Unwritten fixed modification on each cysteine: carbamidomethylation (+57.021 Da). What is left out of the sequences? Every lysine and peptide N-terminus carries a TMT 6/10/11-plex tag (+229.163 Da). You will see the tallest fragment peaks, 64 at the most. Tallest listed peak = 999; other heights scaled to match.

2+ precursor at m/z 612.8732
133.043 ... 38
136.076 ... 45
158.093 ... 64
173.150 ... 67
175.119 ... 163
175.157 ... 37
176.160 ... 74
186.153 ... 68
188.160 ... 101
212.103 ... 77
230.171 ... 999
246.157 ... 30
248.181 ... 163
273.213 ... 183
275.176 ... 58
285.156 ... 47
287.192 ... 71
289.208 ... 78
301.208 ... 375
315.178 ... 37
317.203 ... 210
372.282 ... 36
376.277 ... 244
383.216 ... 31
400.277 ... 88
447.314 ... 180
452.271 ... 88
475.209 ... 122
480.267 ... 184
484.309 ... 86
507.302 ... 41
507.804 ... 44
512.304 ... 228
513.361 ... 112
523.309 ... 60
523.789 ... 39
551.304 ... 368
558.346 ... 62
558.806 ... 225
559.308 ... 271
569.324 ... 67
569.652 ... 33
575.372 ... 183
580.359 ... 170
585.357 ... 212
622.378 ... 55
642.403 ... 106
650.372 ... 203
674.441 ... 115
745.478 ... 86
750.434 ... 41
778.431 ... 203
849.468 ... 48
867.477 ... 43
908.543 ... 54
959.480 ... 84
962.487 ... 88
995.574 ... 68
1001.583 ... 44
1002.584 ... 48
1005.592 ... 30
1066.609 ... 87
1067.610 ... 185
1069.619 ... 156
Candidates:
#1 SYAVQAK | 0.99
Mods: only the fixed ones
Elemental formula: C50[13C]8H95N11[15N]2O15
Monoisotopic mass: 1223.7280 Da
Backbone bonds with an ion: 6 of 6
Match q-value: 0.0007
Measured neutral mass: 1223.732 Da
Specificity: one end was not made by the enzyme
Order not fixed by the main ion series: none
Assignments:
mz,ion
136.076,immonium Y
230.171,whole tag
289.208,a1
317.203,b1
376.277,y1
447.314,y2
452.271,a2
480.267,b2
523.309,a3
551.304,b3
558.346,y3-NH3
575.372,y3
622.378,a4
650.372,b4
674.441,y4
745.478,y5
750.434,a5
778.431,b5
849.468,b6
908.543,y6

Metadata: The sample material stems from Mus musculus. Sample conditions: material: spinal cord, Triton X-100 insoluble fraction; extract: 0.5% Triton X-100 insoluble fraction. Proteolysis: trypsin. Instrument | Orbitrap Fusion Lumos.